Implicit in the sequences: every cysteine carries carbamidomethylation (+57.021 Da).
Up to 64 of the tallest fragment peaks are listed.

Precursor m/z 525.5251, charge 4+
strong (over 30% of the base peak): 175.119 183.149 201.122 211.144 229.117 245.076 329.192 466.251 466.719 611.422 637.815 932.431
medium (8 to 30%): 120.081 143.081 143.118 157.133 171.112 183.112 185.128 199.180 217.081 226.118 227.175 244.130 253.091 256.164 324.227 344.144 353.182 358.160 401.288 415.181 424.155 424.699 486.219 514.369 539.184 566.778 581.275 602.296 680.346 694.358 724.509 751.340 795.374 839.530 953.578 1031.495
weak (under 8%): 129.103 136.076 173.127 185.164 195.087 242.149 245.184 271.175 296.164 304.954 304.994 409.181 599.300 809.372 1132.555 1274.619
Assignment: IDEVAALIAATVHDVDHPGR
Match confidence: 0.95
Lower-ranked matches: none found
PTMs: none; Formula: C91H147N27O30; Monoisotopic mass: 2098.0807 Da; Share of listed intensity explained: 46%; Bond coverage: 15 of 19
Interpreted peaks:
y4: 466.251
b2: 229.117
a2: 201.122
y1: 175.119
y8: 932.431
y3: 329.192
y8++: 466.719
y12++: 637.815
y7: 795.374
int. AAL: 256.164
int. DEV: 344.144
b3: 358.160
y6: 680.346
int. DEVA: 415.181
y13++: 694.358
y11++: 602.296
y10++: 566.778
int. AAT: 244.130
y5: 581.275
int. AAT-H2O: 226.118
y9: 1031.495
b6: 599.300
y10: 1132.555
int. VAA: 242.149
y12: 1274.619

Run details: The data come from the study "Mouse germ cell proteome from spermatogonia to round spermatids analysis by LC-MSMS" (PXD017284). The sample material stems from Mus musculus. Conditions of this sample: material: male germ cells; fraction: fraction 3. For digestion, trypsin was used. Instrument: Q Exactive HF; fragmentation: HCD.